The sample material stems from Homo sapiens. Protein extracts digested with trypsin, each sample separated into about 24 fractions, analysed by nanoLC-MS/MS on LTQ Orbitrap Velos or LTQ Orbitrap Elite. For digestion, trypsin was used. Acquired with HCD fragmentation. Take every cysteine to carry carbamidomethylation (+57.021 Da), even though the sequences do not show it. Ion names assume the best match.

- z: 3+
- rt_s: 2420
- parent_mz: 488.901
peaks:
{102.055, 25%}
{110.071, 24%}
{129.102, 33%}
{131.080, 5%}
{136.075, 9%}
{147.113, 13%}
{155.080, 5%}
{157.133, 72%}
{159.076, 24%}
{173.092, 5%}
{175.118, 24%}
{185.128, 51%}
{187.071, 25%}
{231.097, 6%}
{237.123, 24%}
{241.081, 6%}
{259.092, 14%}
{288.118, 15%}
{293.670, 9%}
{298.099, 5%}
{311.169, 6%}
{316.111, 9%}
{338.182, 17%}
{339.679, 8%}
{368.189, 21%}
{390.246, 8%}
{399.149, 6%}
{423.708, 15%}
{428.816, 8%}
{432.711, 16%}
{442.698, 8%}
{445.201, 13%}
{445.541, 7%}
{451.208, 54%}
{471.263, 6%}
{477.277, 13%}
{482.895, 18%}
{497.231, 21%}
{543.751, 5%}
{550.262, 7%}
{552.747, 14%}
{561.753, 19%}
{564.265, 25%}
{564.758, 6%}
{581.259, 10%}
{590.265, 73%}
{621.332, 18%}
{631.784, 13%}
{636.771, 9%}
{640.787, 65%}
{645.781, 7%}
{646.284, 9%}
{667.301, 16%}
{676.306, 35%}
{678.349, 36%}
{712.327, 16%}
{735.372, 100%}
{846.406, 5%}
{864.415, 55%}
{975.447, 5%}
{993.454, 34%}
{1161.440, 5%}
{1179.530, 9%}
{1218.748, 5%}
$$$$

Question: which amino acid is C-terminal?
R (arginine).

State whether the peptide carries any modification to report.
No, nothing to report.

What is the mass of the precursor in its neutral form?
1463.681 Da. Working: subtract the proton mass 1.00728 from the m/z, then multiply by 3.

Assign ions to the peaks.
175.118  y1+ +R
390.246  y3+ +SK
477.277  y4+ +S
621.332  y6+ +GS
311.169  y6++
678.349  y7+ +G
339.679  y7++
735.372  y8+ +G
368.189  y8++
864.415  y9+ +E
432.711  y9++
993.454  y10+ +E
497.231  y10++
561.753  y11++ +E
1179.530  y12+ +G
590.265  y12++
640.787  y13++ +T
676.306  y14++ +A
451.208  y14+++
185.128  b2+ +LA
846.406  y9-H2O+
423.708  y9-H2O++
975.447  y10-H2O+
552.747  y11-H2O++
581.259  y12-H2O++
631.784  y13-H2O++
667.301  y14-H2O++
157.133  a2+
482.895  precursor-H2O+++
131.080  internal TG-CO
155.080  internal AT-H2O
159.076  internal TG
173.092  internal AT
187.071  internal GE
231.097  internal EE-CO
241.081  internal EE-H2O
259.092  internal EE
288.118  internal TGE
316.111  internal GEE
102.055  imm E

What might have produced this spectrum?
LATGEEEGGGSSSKR
Probability: 0.99